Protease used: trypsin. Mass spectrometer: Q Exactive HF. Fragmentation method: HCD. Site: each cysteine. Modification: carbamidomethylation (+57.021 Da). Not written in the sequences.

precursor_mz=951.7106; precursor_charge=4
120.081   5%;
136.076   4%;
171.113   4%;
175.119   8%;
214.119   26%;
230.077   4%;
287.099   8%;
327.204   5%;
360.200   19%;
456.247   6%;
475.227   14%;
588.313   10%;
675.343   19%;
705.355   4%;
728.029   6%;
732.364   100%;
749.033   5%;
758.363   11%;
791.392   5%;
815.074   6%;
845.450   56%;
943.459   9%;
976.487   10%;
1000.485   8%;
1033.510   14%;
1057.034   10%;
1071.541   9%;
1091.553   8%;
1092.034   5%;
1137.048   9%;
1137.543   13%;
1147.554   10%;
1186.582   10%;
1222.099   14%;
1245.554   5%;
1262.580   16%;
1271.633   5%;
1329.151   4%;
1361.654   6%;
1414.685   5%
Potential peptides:
#1 VNIEVNHATLAGHTFEHELCVAVDNGMLGSIDANR (confident)
Calculated mass: 3802.8155 Da
Precursor mass error: -0.6 ppm
Explained intensity: 92%
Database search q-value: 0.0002
Order not fixed by the main ion series: V1-N2, V5-E18, A33-N34
Fragment matches:
120.081   5% Imm-F;
136.076   4% ?;
171.113   4% internal VA;
175.119   8% y1+;
214.119   26% b2+;
230.077   4% internal DN;
287.099   8% internal DNG;
327.204   5% b3+;
360.200   19% y3+;
456.247   6% b4+;
475.227   14% y4+;
588.313   10% y5+;
675.343   19% y6+;
705.355   4% ?;
728.029   6% ?;
732.364   100% y7+;
749.033   5% ?;
758.363   11% b20+++;
791.392   5% b21+++;
815.074   6% b22+++;
845.450   56% y8+;
943.459   9% b26+++;
976.487   10% y9+;
1000.485   8% b18++;
1033.510   14% y10+;
1057.034   10% b19++;
1071.541   9% ?;
1091.553   8% ?;
1092.034   5% ?;
1137.048   9% b20++;
1137.543   13% b20++ isotope;
1147.554   10% y11+;
1186.582   10% b21++;
1222.099   14% b22++;
1245.554   5% y12-NH3+;
1262.580   16% y12+;
1271.633   5% b23++;
1329.151   4% b24++;
1361.654   6% y13+;
1414.685   5% b26++